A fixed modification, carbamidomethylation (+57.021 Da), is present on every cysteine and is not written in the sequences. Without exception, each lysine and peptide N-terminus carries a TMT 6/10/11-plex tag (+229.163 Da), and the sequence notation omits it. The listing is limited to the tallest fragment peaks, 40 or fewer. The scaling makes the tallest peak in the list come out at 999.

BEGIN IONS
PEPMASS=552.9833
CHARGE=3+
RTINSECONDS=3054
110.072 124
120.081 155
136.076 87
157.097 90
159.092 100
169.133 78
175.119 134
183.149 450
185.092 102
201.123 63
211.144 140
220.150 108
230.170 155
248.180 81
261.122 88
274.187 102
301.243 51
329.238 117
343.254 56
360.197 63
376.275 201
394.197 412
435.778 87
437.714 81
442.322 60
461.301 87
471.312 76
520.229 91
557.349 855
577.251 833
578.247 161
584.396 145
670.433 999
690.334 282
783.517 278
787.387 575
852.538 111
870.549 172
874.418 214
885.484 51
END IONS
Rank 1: VIDLLSPIGCGQR (confidence 99%)
Share of listed intensity explained: 78%
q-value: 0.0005
Observed mass: 1655.928 Da
Stretches of unproven order: G11-Q12
Peaks accounted for:
y1 175.119
y3 360.197
y4 520.229
y5 577.251
y6 690.334
y7 787.387
y7^2 394.197
y8 874.418
y8^2 437.714
b1 329.238
b2 442.322
b3 557.349
b4 670.433
b5 783.517
b6 870.549
b6-H2O 852.538
a1 301.243
internal SP-CO 157.097
internal PI-CO 183.149
internal SP 185.092
internal LS 201.123
internal PI 211.144
whole tag 230.170

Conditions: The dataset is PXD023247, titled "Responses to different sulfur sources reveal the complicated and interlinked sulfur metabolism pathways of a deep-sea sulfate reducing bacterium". Taxon: Oceanidesulfovibrio marinus. Experimental condition: run type: fraction series; strain: CS1; material: cells. Digestion: trypsin. The instrument in this experiment was Q Exactive Plus; ions were fragmented by HCD.